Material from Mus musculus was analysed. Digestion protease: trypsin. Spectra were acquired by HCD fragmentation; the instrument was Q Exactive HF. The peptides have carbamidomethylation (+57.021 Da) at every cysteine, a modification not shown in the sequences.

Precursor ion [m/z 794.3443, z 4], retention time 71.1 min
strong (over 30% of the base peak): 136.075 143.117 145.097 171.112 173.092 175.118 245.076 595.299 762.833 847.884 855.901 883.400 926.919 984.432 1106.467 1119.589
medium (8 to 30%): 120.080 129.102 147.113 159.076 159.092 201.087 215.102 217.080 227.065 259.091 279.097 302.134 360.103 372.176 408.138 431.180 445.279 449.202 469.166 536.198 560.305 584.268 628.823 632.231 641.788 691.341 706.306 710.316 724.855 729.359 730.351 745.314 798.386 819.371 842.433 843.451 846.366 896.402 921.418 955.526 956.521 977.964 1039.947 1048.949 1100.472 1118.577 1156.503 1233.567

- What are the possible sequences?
  AVYDEQGTVDEDSAGLNQDRDWDAYWR
Match probability: 99%
Runners-up: none found

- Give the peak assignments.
  y(1) (175.118), y(4) (595.299), y(6) (896.402), y(8) 2+ (584.268), y(9) 2+ (641.788), y(11) 2+ (762.833), y(12) 2+ (819.371), y(13) 2+ (847.884), y(14) 2+ (883.400), y(15) 2+ (926.919), y(16) 2+ (984.432), y(17) 2+ (1048.949), y(18) 2+ (1106.467), b(2) (171.112), b(4) (449.202), b(6) (706.306), y(17)-H2O 2+ (1039.947), b(7)-H2O (745.314), b(8)-H2O (846.366), a(2) (143.117), internal-GT (159.076), internal-VD (215.102), internal-DE-CO (217.080), internal-DE-H2O (227.065), internal-DE (245.076), internal-YD (279.097), internal-DED (360.103), internal-YDE (408.138), internal-YDEQ (536.198), imm(Y) (136.075), imm(W) (159.092)

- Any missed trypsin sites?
  missed=1; after R20.

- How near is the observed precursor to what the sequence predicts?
  From the calculated m/z, 794.3472, an error of -3.7 ppm follows.

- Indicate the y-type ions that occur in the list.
  y1, y4, y6, y8, y9, y11, y12, y13, y14, y15, y16, y17 and y18.